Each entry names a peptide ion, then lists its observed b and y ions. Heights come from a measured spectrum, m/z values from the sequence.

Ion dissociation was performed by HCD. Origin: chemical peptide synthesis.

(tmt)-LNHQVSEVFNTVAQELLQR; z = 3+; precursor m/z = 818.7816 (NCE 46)
361.711, 10000 <b4^2>
594.356, 7202 <b3>
457.297, 6401 <b2>
175.119, 2800 <y1>
297.682, 2500 <b3^2>
411.245, 2400 <b5^2>
722.415, 2100 <b4>
857.484, 2100 <y7>
343.254, 1700 <b1>
519.282, 1500 <b7^2>
529.346, 1400 <y4>
454.761, 1300 <b6^2>
956.552, 900 <y8>
303.178, 800 <y2>
821.483, 800 <b5>
786.447, 700 <y6>
416.262, 600 <y3>
658.388, 600 <y5>
1037.558, 600 <b7>
1171.643, 600 <y10>
1057.600, 500 <y9>
1318.711, 400 <y11>
568.817, 300 <b8^2>
908.515, 300 <b6>
1136.626, 200 <b8>

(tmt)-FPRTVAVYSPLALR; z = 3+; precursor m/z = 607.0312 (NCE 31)
766.445, 10000 <b12^2>
175.119, 6665 <y1>
625.858, 6665 <b9^2>
730.927, 6665 <b11^2>
731.440, 6665 <b4>
819.472, 6665 <y7>
569.377, 3333 <y5>
656.409, 3333 <y6>
822.987, 3333 <b13^2>

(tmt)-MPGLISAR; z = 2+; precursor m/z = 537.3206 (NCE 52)
175.119, 10000 <y1>
361.211, 8101 <b1>
515.285, 5498 <b3>
628.369, 2100 <b4>
246.156, 1500 <y2>
713.430, 1400 <y7>
446.272, 700 <y4>
458.263, 700 <b2>
616.378, 600 <y6>
559.356, 200 <y5>
741.453, 100 <b5>

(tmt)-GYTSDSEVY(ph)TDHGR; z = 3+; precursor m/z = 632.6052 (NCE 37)
369.199, 10000 <y3>
753.362, 10000 <b5>
175.119, 6899 <y1>
969.436, 6401 <b7>
828.304, 5698 <y6>
232.140, 3701 <y2>
585.274, 3701 <y5>
551.303, 3601 <b3>
840.394, 3501 <b6>
450.255, 3401 <b2>
464.190, 2900 <y7^2>
927.372, 2900 <y7>
638.335, 1899 <b4>
185.103, 1801 <y3^2>
484.226, 1801 <y4>

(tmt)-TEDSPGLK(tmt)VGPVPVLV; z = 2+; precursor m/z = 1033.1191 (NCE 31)
819.977, 10000 <b12^2>
575.287, 3999 <b3>
918.038, 3501 <b14^2>
974.580, 2800 <b15^2>
427.292, 2400 <y4>
721.916, 1500 <b10^2>
693.406, 1400 <b9^2>
643.871, 1100 <b8^2>
662.319, 1000 <b4>
770.443, 1000 <b11^2>
1286.736, 700 <b8>
231.170, 600 <y2>
680.434, 600 <y7>
1385.804, 600 <b9>
1490.951, 600 <y13>
460.260, 500 <b2>
1638.947, 500 <b12>
868.503, 400 <b13^2>
929.478, 400 <b7>
331.218, 300 <b1>
623.413, 300 <y6>
1403.919, 300 <y12>
1442.826, 300 <b10>

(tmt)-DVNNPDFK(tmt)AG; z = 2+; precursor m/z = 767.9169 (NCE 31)
651.403, 10000 <y4>
884.431, 7100 <b6>
672.351, 7002 <b4>
694.882, 6802 <b8^2>
863.482, 6699 <y6>
345.197, 4800 <b1>
730.401, 4800 <b9^2>
444.266, 3000 <b2>
558.308, 2800 <b3>
1091.568, 2000 <y8>
504.334, 1801 <y3>
977.525, 1300 <y7>
1190.637, 1300 <y9>
769.404, 900 <b5>
766.430, 700 <y5>
1031.500, 700 <b7>
432.245, 100 <y6^2>

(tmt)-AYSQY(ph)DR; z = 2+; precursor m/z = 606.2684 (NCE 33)
175.119, 10000 <y1>
1037.418, 5098 <b6>
301.207, 3301 <b1>
464.271, 2700 <b2>
679.361, 2500 <b4>
911.329, 2100 <y6>
748.266, 1600 <y5>
551.303, 1200 <b3>
922.391, 600 <b5>
661.234, 400 <y4>
290.146, 300 <y2>
533.176, 300 <y3>

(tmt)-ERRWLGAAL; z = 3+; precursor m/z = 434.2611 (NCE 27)
132.102, 10000 <y1>
585.341, 9241 <b8^2>
549.822, 5870 <b7^2>
203.139, 3479 <y2>
471.785, 1413 <y8^2>
514.304, 1413 <b6^2>
336.211, 1087 <b3^2>
359.213, 870 <b1>
429.251, 652 <b4^2>
258.161, 326 <b2^2>
485.793, 326 <b5^2>
515.314, 217 <b2>
274.176, 109 <y3>

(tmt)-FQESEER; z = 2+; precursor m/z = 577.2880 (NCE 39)
175.119, 10000 <y1>
304.162, 6401 <y2>
850.414, 5298 <b5>
979.457, 3501 <b6>
634.340, 3201 <b3>
721.372, 2800 <b4>
520.236, 2200 <y4>
505.297, 2100 <b2>
377.239, 2000 <b1>
777.337, 1300 <y6>
433.204, 800 <y3>
649.279, 600 <y5>

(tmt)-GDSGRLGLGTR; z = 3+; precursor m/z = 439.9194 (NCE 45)
175.119, 10000 <y1>
503.294, 7202 <y5>
402.219, 6802 <b2>
616.378, 3799 <y6>
333.188, 3101 <y3>
489.251, 2600 <b3>
546.272, 2500 <b4>
458.770, 2100 <y9^2>
436.743, 1899 <b7^2>
287.192, 1700 <b1>
446.272, 1700 <y4>
351.690, 1600 <b5^2>
276.167, 400 <y2>
415.254, 400 <y8^2>
521.796, 300 <b9^2>
252.150, 200 <y5^2>
408.232, 200 <b6^2>

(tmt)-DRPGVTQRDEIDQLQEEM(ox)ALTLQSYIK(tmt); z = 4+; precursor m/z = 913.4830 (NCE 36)
376.276, 10000 <y1>
739.455, 9199 <y4>
489.360, 7700 <y2>
796.055, 6602 <b18^3>
867.514, 6299 <y5>
652.423, 5400 <y3>
806.418, 5200 <b12^2>
747.043, 5000 <b17^3>
819.734, 4299 <b19^3>
1081.646, 3501 <y7>
1120.061, 3201 <b17^2>
980.598, 2800 <y6>
1055.540, 2200 <b16^2>
991.019, 2100 <b15^2>
704.029, 2000 <b16^3>
627.841, 1899 <b9^2>
857.429, 1801 <b20^3>
1229.098, 1700 <b19^2>
870.447, 1600 <b13^2>
926.989, 1500 <b14^2>
1193.579, 1100 <b18^2>
1285.640, 800 <b20^2>
345.197, 700 <b1>
537.948, 700 <b12^3>
661.015, 700 <b15^3>
692.363, 700 <b10^2>
1336.163, 500 <b21^2>
501.298, 400 <b2>
748.905, 400 <b11^2>